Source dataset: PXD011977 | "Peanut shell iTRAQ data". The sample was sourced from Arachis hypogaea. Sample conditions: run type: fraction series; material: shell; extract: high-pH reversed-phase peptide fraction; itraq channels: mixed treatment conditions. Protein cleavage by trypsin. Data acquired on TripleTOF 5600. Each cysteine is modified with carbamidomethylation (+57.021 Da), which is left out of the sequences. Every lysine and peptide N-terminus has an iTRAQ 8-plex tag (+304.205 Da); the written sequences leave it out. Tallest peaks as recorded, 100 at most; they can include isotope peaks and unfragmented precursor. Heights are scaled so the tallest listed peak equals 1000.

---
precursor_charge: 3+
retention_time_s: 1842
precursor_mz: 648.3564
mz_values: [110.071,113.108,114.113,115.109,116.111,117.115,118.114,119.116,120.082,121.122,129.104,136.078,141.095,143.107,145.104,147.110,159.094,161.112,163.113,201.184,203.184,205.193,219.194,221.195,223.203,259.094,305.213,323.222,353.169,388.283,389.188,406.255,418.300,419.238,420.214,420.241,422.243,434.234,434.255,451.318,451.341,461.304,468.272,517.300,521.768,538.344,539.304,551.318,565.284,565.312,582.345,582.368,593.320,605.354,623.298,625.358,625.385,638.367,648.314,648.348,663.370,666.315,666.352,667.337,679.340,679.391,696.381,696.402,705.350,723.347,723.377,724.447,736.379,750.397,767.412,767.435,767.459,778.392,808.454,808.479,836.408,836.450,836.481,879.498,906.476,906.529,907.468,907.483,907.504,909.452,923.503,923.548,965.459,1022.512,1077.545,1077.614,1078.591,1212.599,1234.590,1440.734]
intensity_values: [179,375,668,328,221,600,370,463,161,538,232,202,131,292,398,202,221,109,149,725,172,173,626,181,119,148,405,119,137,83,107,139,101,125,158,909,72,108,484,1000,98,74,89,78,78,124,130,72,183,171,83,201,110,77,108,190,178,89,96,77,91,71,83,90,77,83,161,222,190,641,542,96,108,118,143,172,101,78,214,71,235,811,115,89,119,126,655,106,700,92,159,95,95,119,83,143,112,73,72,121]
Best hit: EMTGLAIGVANMK
Match confidence: secure, 99%
Chemical formula: C70[13C]14H147N21[15N]2O24S2; Calculated mass: 1942.0841 Da; Precursor error: -18.9 ppm; Backbone bonds with an ion: 9 of 12; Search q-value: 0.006; Observed mass: 1942.047 Da
Assigned peaks:
m/z 113.108: reporter ion
m/z 114.113: reporter ion
m/z 115.109: reporter ion
m/z 116.111: reporter ion
m/z 117.115: reporter ion
m/z 118.114: reporter ion
m/z 119.116: reporter ion
m/z 121.122: reporter ion
m/z 305.213: intact tag
m/z 406.255: a1
m/z 434.255: b1
m/z 451.318: y1
m/z 582.368: y2
m/z 666.352: b3
m/z 696.402: y3
m/z 705.350: b4-H2O
m/z 723.377: b4
m/z 767.435: y4
m/z 808.454: a5
m/z 836.450: b5
m/z 907.504: b6